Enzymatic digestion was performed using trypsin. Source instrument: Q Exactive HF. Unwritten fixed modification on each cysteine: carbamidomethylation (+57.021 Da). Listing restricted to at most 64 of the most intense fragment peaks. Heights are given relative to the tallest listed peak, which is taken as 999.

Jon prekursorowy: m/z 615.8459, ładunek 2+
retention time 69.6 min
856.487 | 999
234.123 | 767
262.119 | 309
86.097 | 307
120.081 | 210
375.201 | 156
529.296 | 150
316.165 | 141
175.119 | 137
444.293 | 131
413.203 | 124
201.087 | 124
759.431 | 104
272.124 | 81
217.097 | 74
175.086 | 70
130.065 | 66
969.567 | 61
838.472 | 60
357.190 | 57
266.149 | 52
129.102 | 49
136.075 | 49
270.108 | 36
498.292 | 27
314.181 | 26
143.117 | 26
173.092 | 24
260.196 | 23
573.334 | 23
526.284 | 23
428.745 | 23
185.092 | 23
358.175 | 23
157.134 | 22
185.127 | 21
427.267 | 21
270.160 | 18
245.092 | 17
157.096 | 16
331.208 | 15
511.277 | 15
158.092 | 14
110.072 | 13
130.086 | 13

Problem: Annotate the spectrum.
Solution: 86.097 imm L/I | 120.081 imm F | 129.102 internal GV-CO | 157.096 internal GV | 158.092 y1-NH3 | 175.119 y1 | 185.092 internal PS | 234.123 a2 | 245.092 b2-NH3 | 262.119 b2 | 314.181 y3-NH3 | 331.208 y3 | 357.190 b3-H2O | 358.175 b3-NH3 | 375.201 b3 | 413.203 internal PSVE | 427.267 y4-NH3 | 428.745 y8 2+ | 444.293 y4 | 526.284 internal PSVEI | 573.334 y5 | 759.431 y7 | 838.472 y8-H2O | 856.487 y8 | 969.567 y9

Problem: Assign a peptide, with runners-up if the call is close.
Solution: NFIPSVEIGVR
Match confidence: very high, 99%

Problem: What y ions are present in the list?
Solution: y1, y3, y4, y5, y7, y8 and y9.

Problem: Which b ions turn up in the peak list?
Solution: b2 and b3.